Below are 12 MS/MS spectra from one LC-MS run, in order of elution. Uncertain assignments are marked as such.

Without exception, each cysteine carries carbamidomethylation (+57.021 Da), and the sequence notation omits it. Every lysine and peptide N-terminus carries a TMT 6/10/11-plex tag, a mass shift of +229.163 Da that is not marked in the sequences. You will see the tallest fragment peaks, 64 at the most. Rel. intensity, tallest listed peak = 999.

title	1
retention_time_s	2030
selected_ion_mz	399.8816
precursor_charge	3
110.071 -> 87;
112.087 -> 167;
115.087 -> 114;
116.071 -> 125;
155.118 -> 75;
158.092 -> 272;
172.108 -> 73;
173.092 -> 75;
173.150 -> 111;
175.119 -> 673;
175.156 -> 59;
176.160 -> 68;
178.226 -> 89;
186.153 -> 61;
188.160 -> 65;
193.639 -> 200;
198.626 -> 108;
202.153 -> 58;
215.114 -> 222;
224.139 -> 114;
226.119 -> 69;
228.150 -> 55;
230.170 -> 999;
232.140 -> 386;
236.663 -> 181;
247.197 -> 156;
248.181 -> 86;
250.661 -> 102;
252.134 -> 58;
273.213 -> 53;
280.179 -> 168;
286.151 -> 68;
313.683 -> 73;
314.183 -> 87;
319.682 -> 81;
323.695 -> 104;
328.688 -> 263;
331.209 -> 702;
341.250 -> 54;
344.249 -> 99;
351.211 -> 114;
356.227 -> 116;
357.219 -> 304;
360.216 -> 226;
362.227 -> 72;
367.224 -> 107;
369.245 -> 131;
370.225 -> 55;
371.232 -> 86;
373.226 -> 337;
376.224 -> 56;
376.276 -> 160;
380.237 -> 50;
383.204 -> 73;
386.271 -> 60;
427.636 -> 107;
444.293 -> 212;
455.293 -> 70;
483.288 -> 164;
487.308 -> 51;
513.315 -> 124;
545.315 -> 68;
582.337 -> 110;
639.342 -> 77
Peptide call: RNSS[Phospho]LVGR
Match probability: 0.95
Next best: RNS[Phospho]SLVGR (0.05)
The peaks do not settle the modification site.
Matched intensity: 49%
Cleavages seen: 6 of 7
Ion assignments (best match): 112.087 [imm. R-NH3], 158.092 [y1-NH3], 175.119 [y1], 193.639 [b1++], 215.114 [y2-NH3], 230.170 [cleaved tag], 232.140 [y2], 250.661 [b2++], 314.183 [y3-NH3], 328.688 [b4-H3PO4++], 331.209 [y3], 367.224 [p-H3PO4+++], 386.271 [b1], 444.293 [y4], 483.288 [b2-NH3], 513.315 [y5-H3PO4]

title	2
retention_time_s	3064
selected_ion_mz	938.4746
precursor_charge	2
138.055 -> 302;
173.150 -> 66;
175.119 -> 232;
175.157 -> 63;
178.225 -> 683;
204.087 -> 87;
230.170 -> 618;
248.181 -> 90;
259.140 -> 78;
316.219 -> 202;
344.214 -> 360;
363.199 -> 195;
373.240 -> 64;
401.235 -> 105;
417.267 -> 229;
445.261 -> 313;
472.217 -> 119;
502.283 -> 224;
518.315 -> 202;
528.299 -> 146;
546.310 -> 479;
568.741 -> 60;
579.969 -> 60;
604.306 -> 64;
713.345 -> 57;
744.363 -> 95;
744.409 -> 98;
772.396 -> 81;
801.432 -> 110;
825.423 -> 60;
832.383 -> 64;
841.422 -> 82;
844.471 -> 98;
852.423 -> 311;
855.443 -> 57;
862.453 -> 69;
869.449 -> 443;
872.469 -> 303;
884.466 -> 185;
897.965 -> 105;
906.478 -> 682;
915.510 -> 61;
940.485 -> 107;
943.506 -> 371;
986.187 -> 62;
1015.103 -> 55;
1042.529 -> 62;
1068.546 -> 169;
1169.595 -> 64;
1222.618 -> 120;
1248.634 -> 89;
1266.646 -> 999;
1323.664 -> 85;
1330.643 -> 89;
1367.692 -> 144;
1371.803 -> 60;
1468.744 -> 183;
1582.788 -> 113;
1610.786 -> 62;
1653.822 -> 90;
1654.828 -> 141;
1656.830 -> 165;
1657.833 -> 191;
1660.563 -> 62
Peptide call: NTTPTGAAPPAGM[Oxidation]TSTR
Match probability: 0.99
Next best: none
Matched intensity: 64%
Cleavages seen: 9 of 16
Ion assignments: 175.119 [y1], 230.170 [cleaved tag], 259.140 [y2-NH3], 316.219 [a1], 344.214 [b1], 363.199 [y3], 417.267 [a2], 445.261 [b2], 518.315 [a3], 528.299 [b3-H2O], 546.310 [b3], 604.306 [y6-CH4SO], 744.409 [b5], 772.396 [y8-CH4SO], 801.432 [b6], 844.471 [a7], 855.443 [b7-NH3], 869.449 [y9-CH4SO], 872.469 [b7], 906.478 [p-CH4SO++], 915.510 [a8], 940.485 [y10-CH4SO], 943.506 [b8], 1068.546 [y12-CH4SO], 1169.595 [y13-CH4SO], 1248.634 [b12-NH3], 1266.646 [y14-CH4SO], 1330.643 [y14], 1367.692 [y15-CH4SO], 1468.744 [y16-CH4SO], 1582.788 [b15-H2O]

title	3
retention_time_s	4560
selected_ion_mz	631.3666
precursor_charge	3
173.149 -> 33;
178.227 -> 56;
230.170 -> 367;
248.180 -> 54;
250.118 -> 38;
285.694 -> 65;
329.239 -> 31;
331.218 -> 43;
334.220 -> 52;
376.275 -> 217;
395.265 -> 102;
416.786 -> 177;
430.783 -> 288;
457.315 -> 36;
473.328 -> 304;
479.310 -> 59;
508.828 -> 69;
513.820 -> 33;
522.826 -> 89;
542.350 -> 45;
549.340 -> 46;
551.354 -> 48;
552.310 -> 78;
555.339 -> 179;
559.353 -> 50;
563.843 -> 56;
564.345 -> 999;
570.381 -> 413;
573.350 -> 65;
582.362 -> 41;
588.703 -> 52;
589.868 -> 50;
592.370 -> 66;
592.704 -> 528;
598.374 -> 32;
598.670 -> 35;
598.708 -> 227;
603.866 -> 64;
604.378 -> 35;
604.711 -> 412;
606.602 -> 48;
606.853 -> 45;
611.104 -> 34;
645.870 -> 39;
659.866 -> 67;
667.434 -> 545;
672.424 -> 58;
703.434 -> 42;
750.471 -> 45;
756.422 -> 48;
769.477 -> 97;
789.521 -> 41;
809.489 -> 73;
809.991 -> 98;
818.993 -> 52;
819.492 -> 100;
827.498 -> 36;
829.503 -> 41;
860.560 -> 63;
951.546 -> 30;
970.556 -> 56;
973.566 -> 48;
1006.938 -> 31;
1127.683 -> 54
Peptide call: TTKAPST[Phospho]PPPK
Match probability: 0.80
Next best: TTKAPS[Phospho]TPPPK (0.20)
The peaks do not settle the modification site.
Ion assignments (best match): 230.170 [cleaved tag], 285.694 [y3++], 331.218 [b1], 334.220 [y4++], 376.275 [y1], 395.265 [b3++], 430.783 [b4++], 473.328 [y2], 479.310 [b5++], 513.820 [b6-H2O++], 522.826 [b6++], 564.345 [b7-H3PO4++], 570.381 [y3], 598.708 [p-H3PO4+++], 667.434 [y4], 750.471 [y5-H3PO4], 789.521 [b3], 860.560 [b4], 1127.683 [b7-H3PO4]

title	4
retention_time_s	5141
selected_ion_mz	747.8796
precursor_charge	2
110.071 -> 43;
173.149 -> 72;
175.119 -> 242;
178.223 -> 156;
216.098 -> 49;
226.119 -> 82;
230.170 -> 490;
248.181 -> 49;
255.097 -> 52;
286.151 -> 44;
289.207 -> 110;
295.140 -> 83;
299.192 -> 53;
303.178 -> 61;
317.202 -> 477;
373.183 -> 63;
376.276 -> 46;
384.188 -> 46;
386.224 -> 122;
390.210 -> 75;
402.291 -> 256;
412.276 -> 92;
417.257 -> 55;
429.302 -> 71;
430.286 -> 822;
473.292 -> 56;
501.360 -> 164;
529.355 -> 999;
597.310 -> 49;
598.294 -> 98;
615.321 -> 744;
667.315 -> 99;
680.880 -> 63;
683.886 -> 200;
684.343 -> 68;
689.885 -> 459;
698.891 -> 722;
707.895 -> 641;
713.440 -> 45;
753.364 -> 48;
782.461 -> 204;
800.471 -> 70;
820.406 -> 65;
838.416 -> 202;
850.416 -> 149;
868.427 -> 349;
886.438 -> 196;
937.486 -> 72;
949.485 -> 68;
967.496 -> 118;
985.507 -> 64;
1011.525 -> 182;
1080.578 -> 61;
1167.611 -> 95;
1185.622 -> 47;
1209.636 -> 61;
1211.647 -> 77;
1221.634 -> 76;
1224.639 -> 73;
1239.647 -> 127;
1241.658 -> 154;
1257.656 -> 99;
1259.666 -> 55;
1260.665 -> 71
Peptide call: SIVPSS[Phospho]PQSQR
Match probability: 0.99
Next best: none
Matched intensity: 59%
Cleavages seen: 8 of 10
Ion assignments: 175.119 [y1], 216.098 [internal-QS], 226.119 [internal-PQ], 230.170 [cleaved tag], 286.151 [y2-NH3], 289.207 [a1], 303.178 [y2], 317.202 [b1], 373.183 [y3-NH3], 390.210 [y3], 402.291 [a2], 412.276 [b2-H2O], 430.286 [b2], 501.360 [a3], 529.355 [b3], 597.310 [y5-H2O], 598.294 [y5-NH3], 615.321 [y5], 684.343 [y6-H3PO4], 698.891 [p-H3PO4++], 713.440 [b5], 782.461 [b6-H3PO4], 868.427 [y8-H3PO4], 967.496 [y9-H3PO4], 1080.578 [y10-H3PO4]

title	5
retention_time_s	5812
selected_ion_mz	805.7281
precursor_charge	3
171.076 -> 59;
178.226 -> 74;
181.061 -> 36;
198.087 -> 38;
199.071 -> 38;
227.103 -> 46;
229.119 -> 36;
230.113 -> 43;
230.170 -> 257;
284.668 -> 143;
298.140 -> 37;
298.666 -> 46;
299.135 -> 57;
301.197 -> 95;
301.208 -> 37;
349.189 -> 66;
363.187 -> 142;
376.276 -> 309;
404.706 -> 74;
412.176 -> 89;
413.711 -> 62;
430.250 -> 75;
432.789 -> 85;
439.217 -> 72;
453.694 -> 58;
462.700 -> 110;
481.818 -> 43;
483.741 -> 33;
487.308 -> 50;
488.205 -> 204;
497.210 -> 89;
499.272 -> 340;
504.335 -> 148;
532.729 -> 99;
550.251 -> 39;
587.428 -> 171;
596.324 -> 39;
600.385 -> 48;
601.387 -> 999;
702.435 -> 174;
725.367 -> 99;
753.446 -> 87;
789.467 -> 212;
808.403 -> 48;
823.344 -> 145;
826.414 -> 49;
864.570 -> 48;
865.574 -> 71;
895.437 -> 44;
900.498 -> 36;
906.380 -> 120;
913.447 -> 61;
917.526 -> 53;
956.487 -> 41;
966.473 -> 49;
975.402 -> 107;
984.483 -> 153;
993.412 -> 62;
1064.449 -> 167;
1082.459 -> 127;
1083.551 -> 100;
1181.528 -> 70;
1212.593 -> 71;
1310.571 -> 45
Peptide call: AES[Phospho]PETSAVESTQSTPQK
Match probability: 0.99
Next best: none
Matched intensity: 63%
Cleavages seen: 12 of 17
Ion assignments: 227.103 [internal-PE], 229.119 [internal-VE], 230.113 [internal-TQ], 230.170 [cleaved tag], 301.197 [y3++], 301.208 [b1], 376.276 [y1], 430.250 [b2], 487.308 [y2-NH3], 499.272 [b3-H3PO4], 504.335 [y2], 596.324 [b4-H3PO4], 601.387 [y3], 702.435 [y4], 725.367 [b5-H3PO4], 789.467 [y5], 823.344 [b5], 826.414 [b6-H3PO4], 900.498 [y6-NH3], 906.380 [b6-H2O], 913.447 [b7-H3PO4], 917.526 [y6], 984.483 [b8-H3PO4], 993.412 [b7-H2O], 1064.449 [b8-H2O], 1082.459 [b8], 1083.551 [b9-H3PO4], 1181.528 [b9], 1212.593 [b10-H3PO4], 1310.571 [b10]

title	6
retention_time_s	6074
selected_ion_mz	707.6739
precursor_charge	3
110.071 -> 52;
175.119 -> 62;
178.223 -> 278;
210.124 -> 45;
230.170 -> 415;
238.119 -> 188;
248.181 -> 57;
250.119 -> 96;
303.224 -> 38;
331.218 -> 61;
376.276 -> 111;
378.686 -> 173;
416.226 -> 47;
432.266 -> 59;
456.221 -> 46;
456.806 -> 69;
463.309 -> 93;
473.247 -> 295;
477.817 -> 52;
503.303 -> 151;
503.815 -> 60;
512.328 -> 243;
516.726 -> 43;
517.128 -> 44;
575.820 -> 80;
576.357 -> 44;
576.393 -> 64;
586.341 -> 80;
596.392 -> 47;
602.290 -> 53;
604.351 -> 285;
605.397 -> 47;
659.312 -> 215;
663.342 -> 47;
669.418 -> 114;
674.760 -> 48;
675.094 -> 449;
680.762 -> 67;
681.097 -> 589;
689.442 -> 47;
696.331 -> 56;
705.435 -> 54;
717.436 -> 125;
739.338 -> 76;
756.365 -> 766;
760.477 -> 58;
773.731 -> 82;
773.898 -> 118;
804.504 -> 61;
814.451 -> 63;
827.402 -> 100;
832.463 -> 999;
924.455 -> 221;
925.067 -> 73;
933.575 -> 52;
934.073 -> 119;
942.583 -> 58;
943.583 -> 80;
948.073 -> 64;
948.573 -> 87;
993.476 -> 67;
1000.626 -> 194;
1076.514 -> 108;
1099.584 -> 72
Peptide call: TTATLDPTS[Phospho]PAPGEGPSGR
Match probability: 0.90
Next best: TTATLDPT[Phospho]SPAPGEGPSGR (0.05)
The peaks do not settle the modification site.
Matched intensity: 52%
Cleavages seen: 14 of 18
Ion assignments (best match): 175.119 [y1], 230.170 [cleaved tag], 303.224 [a1], 331.218 [b1], 378.686 [y8++], 416.226 [y4], 432.266 [b2], 456.221 [y5-NH3], 473.247 [y5], 503.303 [b3], 576.357 [a4], 586.341 [b4-H2O], 602.290 [y6], 604.351 [b4], 659.312 [y7], 689.442 [a5], 717.436 [b5], 739.338 [y8-NH3], 756.365 [y8], 814.451 [b6-H2O], 827.402 [y9], 832.463 [b6], 924.455 [y10], 993.476 [y11-H3PO4], 1099.584 [b9-H3PO4]

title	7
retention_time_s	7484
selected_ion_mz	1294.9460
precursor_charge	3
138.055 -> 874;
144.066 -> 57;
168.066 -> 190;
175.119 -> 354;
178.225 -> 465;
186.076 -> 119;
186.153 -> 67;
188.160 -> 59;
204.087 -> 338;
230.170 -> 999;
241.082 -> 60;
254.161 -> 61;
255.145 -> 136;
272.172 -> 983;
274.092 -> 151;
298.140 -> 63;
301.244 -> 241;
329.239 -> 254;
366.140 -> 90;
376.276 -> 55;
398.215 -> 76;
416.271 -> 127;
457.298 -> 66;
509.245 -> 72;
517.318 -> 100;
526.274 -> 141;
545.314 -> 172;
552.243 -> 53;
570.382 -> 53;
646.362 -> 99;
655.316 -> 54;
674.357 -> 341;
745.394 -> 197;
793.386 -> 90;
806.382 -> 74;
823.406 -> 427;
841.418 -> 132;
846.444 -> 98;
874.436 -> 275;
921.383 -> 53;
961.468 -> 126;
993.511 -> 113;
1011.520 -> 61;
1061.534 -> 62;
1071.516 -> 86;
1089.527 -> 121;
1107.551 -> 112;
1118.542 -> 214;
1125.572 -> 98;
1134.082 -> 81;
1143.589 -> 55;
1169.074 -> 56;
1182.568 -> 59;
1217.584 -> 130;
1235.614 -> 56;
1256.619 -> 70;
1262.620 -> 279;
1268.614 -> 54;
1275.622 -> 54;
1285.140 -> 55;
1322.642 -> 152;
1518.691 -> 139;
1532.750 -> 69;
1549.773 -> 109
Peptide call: VSEEAESQQWDTSKGDQVSQNGLPAEQGS[Phospho]PR
Match probability: 0.99
Next best: none
Matched intensity: 64%
Cleavages seen: 16 of 30
Ion assignments: 175.119 [y1], 230.170 [cleaved tag], 254.161 [y2-H2O], 255.145 [y2-NH3], 272.172 [y2], 298.140 [internal-PAE], 301.244 [a1], 329.239 [b1], 398.215 [y4-H3PO4], 416.271 [b2], 517.318 [a3], 526.274 [y5-H3PO4], 545.314 [b3], 646.362 [a4], 655.316 [y6-H3PO4], 674.357 [b4], 745.394 [b5], 823.406 [y8-H3PO4], 846.444 [a6], 874.436 [b6], 921.383 [y8], 961.468 [b7], 993.511 [y10-H3PO4], 1061.534 [a8], 1071.516 [b8-H2O], 1089.527 [b8], 1107.551 [y11-H3PO4], 1118.542 [b16++], 1134.082 [y20-H3PO4++], 1182.568 [b17++], 1217.584 [b9], 1235.614 [y12-H3PO4], 1275.622 [b19++], 1322.642 [y13-H3PO4], 1518.691 [b11], 1549.773 [y15-H3PO4]

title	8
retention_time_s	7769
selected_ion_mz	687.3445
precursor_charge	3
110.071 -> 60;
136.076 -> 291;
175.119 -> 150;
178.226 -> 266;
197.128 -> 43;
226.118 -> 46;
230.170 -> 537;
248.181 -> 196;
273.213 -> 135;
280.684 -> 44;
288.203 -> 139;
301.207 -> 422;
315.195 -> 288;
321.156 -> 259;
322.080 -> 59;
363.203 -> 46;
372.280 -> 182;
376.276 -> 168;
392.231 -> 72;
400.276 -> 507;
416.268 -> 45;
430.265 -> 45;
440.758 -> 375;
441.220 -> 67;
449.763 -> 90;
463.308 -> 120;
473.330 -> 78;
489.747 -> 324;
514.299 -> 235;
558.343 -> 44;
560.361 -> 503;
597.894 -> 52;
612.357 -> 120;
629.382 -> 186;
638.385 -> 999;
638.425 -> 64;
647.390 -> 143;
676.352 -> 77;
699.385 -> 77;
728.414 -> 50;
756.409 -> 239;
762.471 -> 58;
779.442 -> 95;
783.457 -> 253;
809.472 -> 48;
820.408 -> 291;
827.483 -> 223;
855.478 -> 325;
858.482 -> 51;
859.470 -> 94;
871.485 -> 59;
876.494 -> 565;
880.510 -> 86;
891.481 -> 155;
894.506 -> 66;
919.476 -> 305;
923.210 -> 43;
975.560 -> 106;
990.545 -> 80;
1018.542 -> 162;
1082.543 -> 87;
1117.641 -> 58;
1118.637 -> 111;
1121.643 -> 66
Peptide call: AM[Oxidation]LDSGVYPPGS[Phospho]PSK
Match probability: 0.99
Next best: none
Matched intensity: 51%
Cleavages seen: 9 of 14
Ion assignments: 136.076 [imm. Y], 230.170 [cleaved tag], 273.213 [a1], 280.684 [y3++], 301.207 [b1], 315.195 [y4-H3PO4++], 322.080 [internal-PGS[Phospho]], 376.276 [y1], 392.231 [y6-H3PO4++], 440.758 [y7-H3PO4++], 441.220 [y6++], 463.308 [y2], 489.747 [y7++], 560.361 [y3], 612.357 [b4-CH4SO], 629.382 [y4-H3PO4], 676.352 [b4], 699.385 [b5-CH4SO], 756.409 [b6-CH4SO], 783.457 [y6-H3PO4], 820.408 [b6], 855.478 [b7-CH4SO], 880.510 [y7-H3PO4], 891.481 [a7], 919.476 [b7], 1018.542 [b8-CH4SO], 1082.543 [b8]

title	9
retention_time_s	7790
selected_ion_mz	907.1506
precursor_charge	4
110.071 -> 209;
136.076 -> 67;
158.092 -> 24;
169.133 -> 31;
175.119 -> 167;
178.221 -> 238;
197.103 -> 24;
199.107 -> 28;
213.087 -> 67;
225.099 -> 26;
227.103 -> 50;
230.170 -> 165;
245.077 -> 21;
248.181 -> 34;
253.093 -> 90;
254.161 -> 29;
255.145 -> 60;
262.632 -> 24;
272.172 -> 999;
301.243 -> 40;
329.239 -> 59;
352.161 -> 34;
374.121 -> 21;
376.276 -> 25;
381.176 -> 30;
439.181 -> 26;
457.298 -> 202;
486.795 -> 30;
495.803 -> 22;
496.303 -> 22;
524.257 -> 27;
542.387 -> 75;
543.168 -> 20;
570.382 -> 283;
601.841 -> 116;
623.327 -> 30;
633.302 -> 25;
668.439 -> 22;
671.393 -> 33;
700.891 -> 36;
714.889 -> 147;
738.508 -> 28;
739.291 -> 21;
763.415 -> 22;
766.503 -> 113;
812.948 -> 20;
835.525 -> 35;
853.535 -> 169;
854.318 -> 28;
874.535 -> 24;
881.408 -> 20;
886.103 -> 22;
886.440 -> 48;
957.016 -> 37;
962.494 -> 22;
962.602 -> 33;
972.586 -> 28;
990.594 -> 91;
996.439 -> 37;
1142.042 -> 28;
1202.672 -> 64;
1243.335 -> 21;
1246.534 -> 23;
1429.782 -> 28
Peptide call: VQIPVSHPDPEPVS[Phospho]DNEDDSYDEEVHDPR
Match probability: 0.90
Next best: VQIPVSHPDPEPVSDNEDDSY[Phospho]DEEVHDPR (0.05)
The peaks do not settle the modification site.
Matched intensity: 84%
Cleavages seen: 17 of 28
Ion assignments (best match): 110.071 [imm. H], 136.076 [imm. Y], 158.092 [y1-NH3], 175.119 [y1], 197.103 [internal-SH-CO], 199.107 [internal-PE-CO], 213.087 [internal-PD], 225.099 [internal-SH], 227.103 [internal-PE], 230.170 [cleaved tag], 245.077 [internal-ED], 253.093 [internal-HD], 254.161 [y2-H2O], 255.145 [y2-NH3], 262.632 [y4++], 272.172 [y2], 301.243 [a1], 329.239 [b1], 352.161 [internal-VHD], 374.121 [internal-DEE], 439.181 [internal-PDPE], 457.298 [b2], 486.795 [b7-H2O++], 495.803 [b7++], 496.303 [b7++ 13C], 524.257 [y4], 542.387 [a3], 570.382 [b3], 601.841 [b9++], 623.327 [y5], 633.302 [internal-PVSHPD], 714.889 [b11++], 738.508 [a5], 763.415 [b12++], 766.503 [b5], 812.948 [b13++], 835.525 [b6-H2O], 853.535 [b6], 881.408 [y7], 962.602 [a7], 972.586 [b7-H2O], 990.594 [b7], 996.439 [y8], 1202.672 [b9], 1246.534 [y10]

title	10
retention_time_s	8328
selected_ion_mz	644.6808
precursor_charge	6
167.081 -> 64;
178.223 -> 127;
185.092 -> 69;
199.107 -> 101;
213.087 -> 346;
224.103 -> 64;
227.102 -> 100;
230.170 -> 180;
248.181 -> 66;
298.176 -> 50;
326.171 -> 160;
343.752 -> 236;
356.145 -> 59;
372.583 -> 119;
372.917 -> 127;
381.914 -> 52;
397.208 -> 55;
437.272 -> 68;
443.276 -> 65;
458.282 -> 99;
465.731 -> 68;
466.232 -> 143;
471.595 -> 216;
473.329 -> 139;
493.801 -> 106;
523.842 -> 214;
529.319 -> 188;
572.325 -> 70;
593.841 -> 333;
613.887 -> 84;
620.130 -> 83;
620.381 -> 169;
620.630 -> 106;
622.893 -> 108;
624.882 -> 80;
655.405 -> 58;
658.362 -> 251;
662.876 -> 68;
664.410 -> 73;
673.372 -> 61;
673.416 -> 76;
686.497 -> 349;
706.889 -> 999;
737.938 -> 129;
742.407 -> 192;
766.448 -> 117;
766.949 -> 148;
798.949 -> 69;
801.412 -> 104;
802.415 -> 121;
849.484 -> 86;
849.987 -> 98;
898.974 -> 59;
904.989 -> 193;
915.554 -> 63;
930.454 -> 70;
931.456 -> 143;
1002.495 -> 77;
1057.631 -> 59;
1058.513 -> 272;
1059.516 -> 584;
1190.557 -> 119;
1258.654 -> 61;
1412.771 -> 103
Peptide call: VKPPPS[Phospho]PTTEGPSLQPDLAPEEAAGTQRPK
Match probability: 0.98
Next best: none
Matched intensity: 63%
Cleavages seen: 11 of 29
Ion assignments: 167.081 [internal-PS-H2O], 185.092 [internal-PS], 199.107 [internal-PT], 213.087 [internal-PD], 227.102 [internal-PE], 230.170 [cleaved tag], 298.176 [internal-PSL], 326.171 [internal-PDL], 343.752 [b2++], 356.145 [internal-PEE], 397.208 [internal-PDLA], 458.282 [y6++], 471.595 [y11+++], 473.329 [y2], 493.801 [y7++], 523.842 [b6-H3PO4++], 529.319 [y8++], 593.841 [y9++], 622.893 [b8-H3PO4++], 658.362 [y10++], 662.876 [b8-H2O++], 673.416 [b9-H3PO4++], 686.497 [b2], 706.889 [y11++], 737.938 [b10-H3PO4++], 742.407 [y12++], 766.448 [b11-H3PO4++], 766.949 [b11-H3PO4++ 13C], 798.949 [y13++], 898.974 [b13-NH3++], 904.989 [y15++], 915.554 [y6], 1057.631 [y8], 1412.771 [y11]

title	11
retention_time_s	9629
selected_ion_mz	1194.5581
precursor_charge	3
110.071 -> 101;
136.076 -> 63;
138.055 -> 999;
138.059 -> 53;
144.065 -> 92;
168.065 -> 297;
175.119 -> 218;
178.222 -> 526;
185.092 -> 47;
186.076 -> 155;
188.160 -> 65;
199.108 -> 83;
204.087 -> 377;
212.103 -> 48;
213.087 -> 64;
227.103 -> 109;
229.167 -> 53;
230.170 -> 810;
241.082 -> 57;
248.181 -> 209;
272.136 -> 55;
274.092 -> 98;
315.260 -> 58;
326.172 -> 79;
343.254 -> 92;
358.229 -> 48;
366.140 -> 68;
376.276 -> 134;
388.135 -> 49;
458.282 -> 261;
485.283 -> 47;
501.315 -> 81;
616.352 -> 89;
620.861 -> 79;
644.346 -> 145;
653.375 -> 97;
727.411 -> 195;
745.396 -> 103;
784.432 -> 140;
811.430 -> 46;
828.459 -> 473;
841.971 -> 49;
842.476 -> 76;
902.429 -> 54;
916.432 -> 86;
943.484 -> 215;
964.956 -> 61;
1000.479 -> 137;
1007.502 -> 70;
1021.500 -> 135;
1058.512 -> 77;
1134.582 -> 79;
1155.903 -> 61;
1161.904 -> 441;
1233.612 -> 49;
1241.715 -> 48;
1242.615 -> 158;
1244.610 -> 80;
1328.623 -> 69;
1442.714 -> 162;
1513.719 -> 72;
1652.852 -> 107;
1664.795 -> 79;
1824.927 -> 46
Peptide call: LDGETAS[Phospho]DSESRAETAPLPTSVDDTPEVLNR
Match probability: 0.85
Next best: LDGET[Phospho]ASDSESRAETAPLPTSVDDTPEVLNR (0.05); LDGETASDS[Phospho]ESRAETAPLPTSVDDTPEVLNR (0.05)
The peaks do not settle the modification site.
Matched intensity: 50%
Cleavages seen: 16 of 30
Ion assignments (best match): 175.119 [y1], 230.170 [cleaved tag], 272.136 [y2-NH3], 315.260 [a1], 326.172 [internal-PEV], 343.254 [b1], 458.282 [b2], 501.315 [y4], 616.352 [a4], 644.346 [b4], 727.411 [y6], 745.396 [b5], 811.430 [y7-NH3], 828.459 [y7], 916.432 [b16-H3PO4++], 943.484 [y8], 964.956 [b17-H3PO4++], 1000.479 [b8-H3PO4], 1021.500 [b18-H3PO4++], 1058.512 [y9], 1134.582 [y21++], 1161.904 [p-H3PO4+++], 1233.612 [y23-H2O++], 1242.615 [y23++], 1244.610 [y11], 1328.623 [y12-NH3], 1442.714 [y13], 1513.719 [y29-H3PO4++], 1652.852 [y15], 1824.927 [y17]

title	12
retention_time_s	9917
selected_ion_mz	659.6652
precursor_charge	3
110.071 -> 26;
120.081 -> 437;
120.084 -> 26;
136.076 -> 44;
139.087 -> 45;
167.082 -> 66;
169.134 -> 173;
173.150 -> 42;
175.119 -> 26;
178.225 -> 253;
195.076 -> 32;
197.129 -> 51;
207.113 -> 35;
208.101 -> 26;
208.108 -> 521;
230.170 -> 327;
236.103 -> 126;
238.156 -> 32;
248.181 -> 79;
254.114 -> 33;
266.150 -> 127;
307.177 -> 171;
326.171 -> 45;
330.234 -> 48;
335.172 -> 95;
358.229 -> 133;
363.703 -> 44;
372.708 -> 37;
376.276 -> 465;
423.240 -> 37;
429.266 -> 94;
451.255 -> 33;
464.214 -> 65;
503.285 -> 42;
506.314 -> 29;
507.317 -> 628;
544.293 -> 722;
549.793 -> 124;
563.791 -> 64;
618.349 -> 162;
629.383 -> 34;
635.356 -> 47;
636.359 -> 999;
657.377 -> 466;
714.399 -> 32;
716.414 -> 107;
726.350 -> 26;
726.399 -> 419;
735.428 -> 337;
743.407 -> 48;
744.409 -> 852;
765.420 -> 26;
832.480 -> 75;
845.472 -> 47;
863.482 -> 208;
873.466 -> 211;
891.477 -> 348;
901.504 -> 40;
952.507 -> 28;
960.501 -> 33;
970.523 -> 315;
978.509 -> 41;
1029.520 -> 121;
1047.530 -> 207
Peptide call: QADLSFSS[Phospho]PVEMK
Match probability: 0.99
Next best: none
Matched intensity: 72%
Cleavages seen: 12 of 12
Ion assignments: 120.081 [imm. F], 169.134 [internal-PV-CO], 197.129 [internal-PV], 230.170 [cleaved tag], 326.171 [internal-PVE], 330.234 [a1], 358.229 [b1], 376.276 [y1], 429.266 [b2], 451.255 [y6-H3PO4++], 507.317 [y2], 544.293 [b3], 618.349 [y3-H2O], 629.383 [a4], 636.359 [y3], 657.377 [b4], 716.414 [a5], 726.399 [b5-H2O], 735.428 [y4], 744.409 [b5], 832.480 [y5], 863.482 [a6], 873.466 [b6-H2O], 891.477 [b6], 901.504 [y6-H3PO4], 960.501 [b7-H2O], 978.509 [b7], 1047.530 [b8-H3PO4]

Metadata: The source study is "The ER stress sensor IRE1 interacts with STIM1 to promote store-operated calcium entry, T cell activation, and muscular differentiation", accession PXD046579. The sample material stems from Mus musculus. Phosphoproteomic comparison of IRE1 knockout mouse embryonic fibroblasts with knockout cells re-expressing HA-tagged IRE1, grown in 25 mM glucose medium. Biological replicates of both genotypes were TMT-labelled, pooled and analysed in a single multiplexed run after phosphopeptide enrichment. Experimental condition: strain: mouse embryonic fibroblasts; material: cells; medium: 25 mM glucose medium; extract: Fe-NTA phosphopeptide enrichment; mixed genotypes: IRE1 knockout and IRE1 knockout with IRE1-HA re-expression. Peptides were produced with trypsin as the protease. The peptide ions were fragmented by HCD; the mass spectrometer was Orbitrap Fusion Lumos.